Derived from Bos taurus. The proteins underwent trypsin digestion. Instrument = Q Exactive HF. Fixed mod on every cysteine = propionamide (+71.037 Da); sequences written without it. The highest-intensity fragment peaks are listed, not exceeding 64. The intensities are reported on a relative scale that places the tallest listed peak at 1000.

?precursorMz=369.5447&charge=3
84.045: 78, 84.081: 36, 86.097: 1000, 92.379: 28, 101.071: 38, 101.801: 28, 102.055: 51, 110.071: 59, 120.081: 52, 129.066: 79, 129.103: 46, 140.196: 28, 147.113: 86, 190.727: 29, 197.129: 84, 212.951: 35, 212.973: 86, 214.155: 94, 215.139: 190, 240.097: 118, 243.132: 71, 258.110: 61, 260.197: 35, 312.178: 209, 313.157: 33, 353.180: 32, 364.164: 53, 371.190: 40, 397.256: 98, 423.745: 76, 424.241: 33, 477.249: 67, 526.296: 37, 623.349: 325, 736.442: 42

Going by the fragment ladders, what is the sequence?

Precursor: m/z 369.5447; charge: 3+; neutral mass: 1105.612 Da.

y ions: C-terminus first, starting mass water plus a proton (19.018):
y1 147.113: +128.095 = K
y2 260.197: +113.084 = L/I
y3 397.256: +137.059 = H
y4 526.296: +129.040 = E
y5 623.349: +97.053 = P
y6 736.442: +113.093 = L/I
Whole peptide (MH+) minus the last y ion: 370.18 = a stretch of undetermined residues

The b ions, taken from the N-terminus, build up from a proton (1.007):
b2 243.132: +242.125 = maybe E + L/I, or K + N; order not shown
b3 371.190: +128.058 = Q

These singly charged ions give only part of the sequence: <gap 242.125>QLPEHLK. L is written for L/I.

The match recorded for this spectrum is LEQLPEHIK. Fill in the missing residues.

LE accounts for the 242.125 gap (calc. 242.127).
Calculated mass 1105.613 Da; observed 1105.612 Da.

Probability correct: 0.99
Annotation: {"y1": 147.113, "y2": 260.197, "y3": 397.256, "y4": 526.296, "y5": 623.349, "y5^2+": 312.178, "y6": 736.442, "b2": 243.132, "b3": 371.190, "y1-H2O": 129.103, "y7-H2O^2+": 423.745, "y7-NH3^2+": 424.241, "b3-H2O": 353.180, "a2": 215.139, "imm E-H2O": 84.045, "imm K-NH3": 84.081, "imm L/I": 86.097, "imm Q": 101.071, "imm E": 102.055, "imm H": 110.071}